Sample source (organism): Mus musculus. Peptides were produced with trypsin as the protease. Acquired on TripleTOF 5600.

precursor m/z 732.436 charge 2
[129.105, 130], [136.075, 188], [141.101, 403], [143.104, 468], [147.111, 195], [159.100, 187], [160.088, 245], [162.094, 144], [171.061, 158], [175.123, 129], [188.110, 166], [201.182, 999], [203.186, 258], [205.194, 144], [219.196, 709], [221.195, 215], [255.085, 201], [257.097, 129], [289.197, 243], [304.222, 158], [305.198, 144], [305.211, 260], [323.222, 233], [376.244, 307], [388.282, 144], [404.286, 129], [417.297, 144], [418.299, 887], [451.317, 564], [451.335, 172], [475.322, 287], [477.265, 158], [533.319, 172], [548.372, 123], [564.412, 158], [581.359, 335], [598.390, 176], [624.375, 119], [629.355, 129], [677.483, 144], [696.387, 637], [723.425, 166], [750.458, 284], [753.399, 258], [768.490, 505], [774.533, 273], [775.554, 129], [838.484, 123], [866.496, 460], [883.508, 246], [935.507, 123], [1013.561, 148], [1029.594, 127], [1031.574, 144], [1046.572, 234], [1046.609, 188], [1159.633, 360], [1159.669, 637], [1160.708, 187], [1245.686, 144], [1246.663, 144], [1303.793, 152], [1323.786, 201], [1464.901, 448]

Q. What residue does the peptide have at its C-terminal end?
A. Lysine, K.

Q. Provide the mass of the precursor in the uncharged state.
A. By the relation M = (m/z − 1.00728) × 2, M is 1462.857 Da.

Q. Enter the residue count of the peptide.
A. It has 7 residues.

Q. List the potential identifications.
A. [+304.2054]-LYDGLFK[+304.2054]
Chance of being right: 99%
Not ruled out: none close

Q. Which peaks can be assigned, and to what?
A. y1 = 451.317 | y2 = 598.390 | y4 = 768.490 | y5 = 883.508 | y6 = 1046.572 | b1 = 418.299 | b2 = 581.359 | b3 = 696.387 | b4 = 753.399 | b5 = 866.496 | b6 = 1013.561 | precursor-H2O++ = 723.425 | Imm-Y = 136.075 | whole tag = 305.211

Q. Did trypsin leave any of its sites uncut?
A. No missed cleavages.

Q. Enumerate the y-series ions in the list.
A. y1, y2, y4, y5 and y6.